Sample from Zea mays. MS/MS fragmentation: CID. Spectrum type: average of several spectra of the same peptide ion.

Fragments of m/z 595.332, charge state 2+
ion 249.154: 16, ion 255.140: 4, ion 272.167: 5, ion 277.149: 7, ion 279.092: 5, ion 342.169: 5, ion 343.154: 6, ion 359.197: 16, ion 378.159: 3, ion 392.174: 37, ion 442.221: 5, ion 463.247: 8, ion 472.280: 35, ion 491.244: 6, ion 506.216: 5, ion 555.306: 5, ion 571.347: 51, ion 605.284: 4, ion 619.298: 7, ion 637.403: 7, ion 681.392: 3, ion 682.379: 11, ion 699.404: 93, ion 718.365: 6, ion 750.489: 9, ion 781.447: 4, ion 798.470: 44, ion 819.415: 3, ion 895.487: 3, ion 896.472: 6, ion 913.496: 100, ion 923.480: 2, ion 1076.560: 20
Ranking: {"LYDVQVISPR": "very high"}
Mods: none | Monoisotopic mass: 1188.6503 Da | Explained intensity: 95% | Stretches of unproven order: P9-R10
Matched peaks:
913.496: y_8
699.404: y_6
571.347: y_5
798.470: y_7
392.174: b_3
472.280: y_4
1076.560: y_9
359.197: y_3
249.154: a_2
682.379: y_6-NH3
463.247: a_4
619.298: b_5
277.149: b_2
896.472: y_8-NH3
491.244: b_4
718.365: b_6
343.154: int. DVQ
279.092: int. YD
442.221: int. DVQV
272.167: y_2
506.216: int. YDVQ
342.169: y_3-NH3
781.447: y_7-NH3
255.140: y_2-NH3
378.159: int. YDV
681.392: y_6-H2O
895.487: y_8-H2O